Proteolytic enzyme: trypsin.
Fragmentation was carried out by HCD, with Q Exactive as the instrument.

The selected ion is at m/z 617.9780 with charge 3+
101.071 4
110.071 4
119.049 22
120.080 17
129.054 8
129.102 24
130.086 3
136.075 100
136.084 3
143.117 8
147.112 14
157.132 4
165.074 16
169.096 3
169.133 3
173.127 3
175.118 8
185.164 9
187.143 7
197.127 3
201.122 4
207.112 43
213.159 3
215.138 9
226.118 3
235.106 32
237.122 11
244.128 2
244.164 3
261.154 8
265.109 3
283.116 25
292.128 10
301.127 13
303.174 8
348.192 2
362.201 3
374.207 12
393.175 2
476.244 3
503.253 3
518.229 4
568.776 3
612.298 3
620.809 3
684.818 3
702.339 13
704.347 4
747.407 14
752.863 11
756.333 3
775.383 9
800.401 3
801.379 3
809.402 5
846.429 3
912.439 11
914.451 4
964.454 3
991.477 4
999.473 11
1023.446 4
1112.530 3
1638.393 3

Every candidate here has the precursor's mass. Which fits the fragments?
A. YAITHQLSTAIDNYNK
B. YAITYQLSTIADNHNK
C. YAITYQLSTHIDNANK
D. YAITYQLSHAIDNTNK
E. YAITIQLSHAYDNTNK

YAITYQLSHAIDNTNK, listed as D.

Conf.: high, 99%
Marked peaks: 147.112: y1+, 261.154: y2+, 362.201: y3+, 476.244: y4+, 704.347: y6+, 775.383: y7+, 912.439: y8+, 999.473: y9+, 620.809: y11++, 702.339: y12++, 752.863: y13++, 809.402: y14++, 235.106: b2+, 348.192: b3+, 612.298: b5+, 129.102: y1-H2O+, 130.086: y1-NH3+, 244.128: y2-NH3+, 800.401: y14-H2O++, 207.112: a2+, 173.127: LS-CO internal, 187.143: IT-CO internal, 197.127: IT-H2O internal, 201.122: LS internal, 215.138: IT internal, 292.128: YQ internal, 101.071: Q immonium, 110.071: H immonium, 136.075: Y immonium